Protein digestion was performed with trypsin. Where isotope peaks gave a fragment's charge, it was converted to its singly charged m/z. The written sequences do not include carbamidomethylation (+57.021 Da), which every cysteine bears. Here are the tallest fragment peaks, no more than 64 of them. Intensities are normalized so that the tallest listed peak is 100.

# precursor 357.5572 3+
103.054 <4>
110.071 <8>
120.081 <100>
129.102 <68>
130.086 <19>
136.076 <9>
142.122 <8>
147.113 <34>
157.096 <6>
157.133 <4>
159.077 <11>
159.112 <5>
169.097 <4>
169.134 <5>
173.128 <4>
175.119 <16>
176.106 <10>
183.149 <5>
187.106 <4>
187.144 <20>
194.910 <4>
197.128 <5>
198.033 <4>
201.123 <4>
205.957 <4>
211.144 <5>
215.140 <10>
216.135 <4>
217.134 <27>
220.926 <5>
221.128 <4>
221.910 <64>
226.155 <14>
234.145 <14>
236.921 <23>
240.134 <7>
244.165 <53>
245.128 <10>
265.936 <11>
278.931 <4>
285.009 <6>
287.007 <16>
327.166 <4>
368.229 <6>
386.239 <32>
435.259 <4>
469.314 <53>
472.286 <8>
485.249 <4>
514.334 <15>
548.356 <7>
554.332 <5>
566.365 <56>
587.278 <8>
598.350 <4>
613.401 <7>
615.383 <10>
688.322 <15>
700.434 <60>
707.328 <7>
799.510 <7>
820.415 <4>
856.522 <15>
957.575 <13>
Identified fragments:
y1 +K: 147.113
y4 +PAA: 386.239
y5 +K: 514.334
y6 +V: 613.401
y7 +S: 700.434
y8 +V: 799.510
y9 +G: 856.522
y10 +T: 957.575
b2 +LT: 215.140
y1-H2O: 129.102
y1-NH3: 130.086
y2-NH3: 201.123
y4-H2O: 368.229
b2-H2O: 197.128
a2: 187.144
a3: 244.165
internal PAA: 240.134
Putative peptide: LTGVSVKPAAK (0.99)
Mass error: +0.2 ppm | Share of listed intensity explained: 38% | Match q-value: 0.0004